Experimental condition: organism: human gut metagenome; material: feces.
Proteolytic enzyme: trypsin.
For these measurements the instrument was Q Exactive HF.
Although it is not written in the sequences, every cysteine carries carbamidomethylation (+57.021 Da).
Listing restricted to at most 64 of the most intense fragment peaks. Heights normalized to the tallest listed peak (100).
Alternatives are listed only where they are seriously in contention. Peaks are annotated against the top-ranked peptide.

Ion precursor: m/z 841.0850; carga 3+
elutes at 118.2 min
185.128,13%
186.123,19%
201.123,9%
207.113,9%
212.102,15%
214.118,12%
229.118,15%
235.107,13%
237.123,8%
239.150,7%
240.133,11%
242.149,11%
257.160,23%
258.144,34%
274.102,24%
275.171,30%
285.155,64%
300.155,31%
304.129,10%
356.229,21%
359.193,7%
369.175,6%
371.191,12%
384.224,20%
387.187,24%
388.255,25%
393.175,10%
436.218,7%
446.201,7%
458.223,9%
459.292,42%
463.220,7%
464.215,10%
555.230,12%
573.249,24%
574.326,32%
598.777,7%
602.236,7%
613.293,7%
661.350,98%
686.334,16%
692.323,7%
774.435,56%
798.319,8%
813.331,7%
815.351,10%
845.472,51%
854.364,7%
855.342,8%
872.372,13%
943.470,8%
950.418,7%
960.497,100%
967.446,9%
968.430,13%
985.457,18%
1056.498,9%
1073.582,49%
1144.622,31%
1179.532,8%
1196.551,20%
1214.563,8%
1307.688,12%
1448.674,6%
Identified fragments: 275.171 is y2 | 388.255 is y3 | 459.292 is y4 | 661.350 is y6 | 774.435 is y7 | 845.472 is y8 | 960.497 is y9 | 1073.582 is y10 | 1144.622 is y11 | 1307.688 is y12 | 285.155 is b3 | 384.224 is b4 | 613.293 is b6 | 815.351 is b8 | 872.372 is b9 | 985.457 is b10 | 1056.498 is b11 | 1214.563 is b13 | 1448.674 is b15 | 258.144 is y2-17 | 943.470 is y9-17 | 798.319 is b8-17 | 854.364 is b9-18 | 855.342 is b9-17 | 967.446 is b10-18 | 968.430 is b10-17 | 1196.551 is b13-18 | 257.160 is a3 | 356.229 is a4 | 185.128 is internal-IA | 186.123 is internal-NV-28 | 201.123 is internal-IS | 207.113 is internal-YA-28 | 214.118 is internal-NV | 229.118 is internal-ID | 235.107 is internal-YA | 242.149 is internal-LQ | 274.102 is internal-SDA | 300.155 is internal-AID | 371.191 is internal-AIDA | 387.187 is internal-DAIS | 393.175 is internal-AGTY | 463.220 is internal-YAID
What it could be:
1. GLNVNDDSGIAGTYAIDAISDALQK (confidence 99%)
Mods: none
Monoisotopic mass: 2520.2344 Da
Intensity explained: 82%
Bonds covered: 17 of 24
Measured neutral mass: 2520.233 Da
Order not fixed by the main ion series: G1-N3, N5-D6, D7-S8, G12-T13, S20-D21, Q24-K25